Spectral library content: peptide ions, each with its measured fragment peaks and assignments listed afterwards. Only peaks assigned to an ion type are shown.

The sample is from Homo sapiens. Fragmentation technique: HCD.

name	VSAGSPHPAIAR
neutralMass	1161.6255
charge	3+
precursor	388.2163
Ion m/z|INTENSITY|ion
110.072|24|imm H
131.082|13|int SA-CO
159.077|15|int SA
159.113|26|a2
169.097|9|b2-H2O
175.119|16|y1
187.108|18|b2
198.087|2|int SAG-H2O
207.124|12|int PH-CO
216.098|11|int SAG
235.119|33|int PH
240.135|3|b3-H2O
246.156|5|y2
264.169|5|y5 2+
303.130|6|int SAGS
332.698|14|y6 2+
359.240|3|y3
379.172|4|int GSPH
381.225|32|y7 2+
415.736|5|y8-H2O 2+
424.741|4|y8 2+
430.277|4|y4
444.247|11|y9-H2O 2+
453.251|17|y9 2+
479.766|6|y10-H2O 2+
488.771|30|y10 2+
510.303|3|y5-NH3
523.282|12|y11-H2O 2+
527.331|100|y5
532.287|40|y11 2+
664.390|16|y6
761.443|36|y7
848.474|2|y8
905.496|10|y9
$$$$
P(correct): 99%

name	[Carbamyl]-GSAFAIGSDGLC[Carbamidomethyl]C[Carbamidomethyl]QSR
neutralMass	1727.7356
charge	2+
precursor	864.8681
Ion m/z|INTENSITY|ion
120.080|14|imm F
170.055|7|b2-H2O
175.118|14|y1
185.128|3|int AI
188.066|5|b2
219.112|4|int AF
231.109|3|a3
241.092|33|b3-H2O
259.103|76|b3
262.149|5|y2
378.175|3|a4
390.205|5|y3
406.170|100|b4
459.197|3|b5-H2O
477.207|65|b5
550.234|8|y4
590.295|9|b6
710.264|21|y5
880.373|21|y7
995.401|6|y8
1082.422|8|y9
1121.442|6|y10-H2O
1122.431|2|y10-NH3
1139.452|44|y10
1252.542|11|y11
1323.573|6|y12
$$$$
P(correct): 90%

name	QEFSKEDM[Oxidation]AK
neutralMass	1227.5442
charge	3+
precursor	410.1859
Ion m/z|INTENSITY|ion
120.081|27|imm F
129.102|57|y1-H2O
147.112|5|y1
240.097|1|b2-H2O
241.081|9|b2-NH3
324.487|5|y8 3+
365.183|4|y3
369.177|10|y6 2+
380.693|4|y7-CH4SO 2+
403.687|5|y7-H2O 2+
404.184|100|precursor-H2O 3+
412.693|38|y7 2+
416.214|1|y4-CH4SO
454.229|6|y8-CH4SO 2+
474.195|2|b4-H2O
477.224|4|y8-H2O 2+
480.212|6|y4
486.227|38|y8 2+
545.258|4|y5-CH4SO
550.748|5|y9 2+
591.243|3|y5-H2O
609.253|13|y5
$$$$
P(correct): 99%

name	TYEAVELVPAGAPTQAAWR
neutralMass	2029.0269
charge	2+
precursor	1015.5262
Ion m/z|INTENSITY|ion
136.076|2|imm Y
175.120|1|y1
237.124|4|a2
265.119|4|b2
293.114|1|int YE
300.157|2|int EAV
342.203|2|int VEL
364.151|3|int YEA
376.151|2|b3-H2O
394.162|4|b3
429.198|1|int EAVE
447.189|2|b4-H2O
465.200|7|b4
536.271|2|a5
546.257|5|b5-H2O
564.268|5|b5
675.299|6|b6-H2O
693.312|6|b6
778.401|1|a7
788.384|7|b7-H2O
806.395|9|b7
829.437|5|y7
877.467|1|a8
887.456|3|b8-H2O
900.472|2|y8
905.466|4|b8
957.498|3|y9
1107.569|1|y11-H2O
1125.585|100|y11
1224.652|11|y12
1337.741|4|y13
1466.782|5|y14
$$$$
P(correct): 99%